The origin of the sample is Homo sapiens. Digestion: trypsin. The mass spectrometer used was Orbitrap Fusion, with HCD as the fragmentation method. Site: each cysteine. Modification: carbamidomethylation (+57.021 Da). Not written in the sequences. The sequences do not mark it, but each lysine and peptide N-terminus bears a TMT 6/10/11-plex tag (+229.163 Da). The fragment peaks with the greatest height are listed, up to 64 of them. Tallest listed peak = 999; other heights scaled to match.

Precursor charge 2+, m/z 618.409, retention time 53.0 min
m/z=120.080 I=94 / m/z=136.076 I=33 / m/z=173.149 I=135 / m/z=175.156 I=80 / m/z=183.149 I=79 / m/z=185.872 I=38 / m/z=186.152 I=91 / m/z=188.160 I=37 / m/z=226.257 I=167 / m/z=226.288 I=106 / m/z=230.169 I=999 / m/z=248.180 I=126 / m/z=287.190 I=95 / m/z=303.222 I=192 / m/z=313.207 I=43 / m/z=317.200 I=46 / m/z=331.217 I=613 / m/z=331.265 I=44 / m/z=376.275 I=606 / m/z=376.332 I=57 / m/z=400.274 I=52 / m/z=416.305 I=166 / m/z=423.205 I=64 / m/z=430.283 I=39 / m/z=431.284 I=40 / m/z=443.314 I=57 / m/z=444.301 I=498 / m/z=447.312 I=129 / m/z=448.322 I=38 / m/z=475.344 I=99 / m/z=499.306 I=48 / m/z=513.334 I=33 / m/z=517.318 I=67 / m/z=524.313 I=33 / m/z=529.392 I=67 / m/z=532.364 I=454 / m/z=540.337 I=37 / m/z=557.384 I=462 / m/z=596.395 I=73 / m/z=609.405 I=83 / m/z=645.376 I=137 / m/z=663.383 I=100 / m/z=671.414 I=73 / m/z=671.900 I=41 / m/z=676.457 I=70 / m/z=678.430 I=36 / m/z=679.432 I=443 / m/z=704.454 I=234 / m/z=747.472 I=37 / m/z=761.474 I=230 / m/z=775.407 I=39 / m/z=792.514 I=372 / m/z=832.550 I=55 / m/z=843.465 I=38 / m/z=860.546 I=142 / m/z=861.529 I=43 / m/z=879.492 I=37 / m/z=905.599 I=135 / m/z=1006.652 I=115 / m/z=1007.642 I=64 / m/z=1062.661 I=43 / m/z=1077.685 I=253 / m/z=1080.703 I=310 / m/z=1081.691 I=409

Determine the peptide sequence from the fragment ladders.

The neutral mass of the precursor (m/z 618.409, 2+) is 1234.803 Da.

y series, reading in from the C-terminus, initial value water plus a proton (19.018):
y1 376.275: +357.257 = K(+229.16)
y2 475.344: +99.069 = V
y3 532.364: +57.020 = G
y4 679.432: +147.068 = F
y5 792.514: +113.082 = L/I
y6 905.599: +113.085 = L/I
Delta (MH+ - last y): 330.21 = T with the terminal +229.16

b series, read from the N-terminus, beginning at a proton (1.007):
b1 331.217: +330.210 = T with the terminal +229.16
b2 444.301: +113.084 = L/I
b3 557.384: +113.083 = L/I
b4 704.454: +147.070 = F
b5 761.474: +57.020 = G
b6 860.546: +99.072 = V
From the end of the b ladder to the whole peptide (MH+, less water): 357.25 = K(+229.16)

The matching peptide is TILFGVK; 1234.805 Da is its calculated mass. Telling L from I takes more than these masses.

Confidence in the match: confident, 99%
Peak annotations:
120.080  Imm-F
230.169  tag ion
303.222  a1
331.217  b1
376.275  y1
416.305  a2
444.301  b2
475.344  y2
529.392  a3
532.364  y3
557.384  b3
609.405  parent-H2O^2
676.457  a4
679.432  y4
704.454  b4
761.474  b5
792.514  y5
832.550  a6
860.546  b6
905.599  y6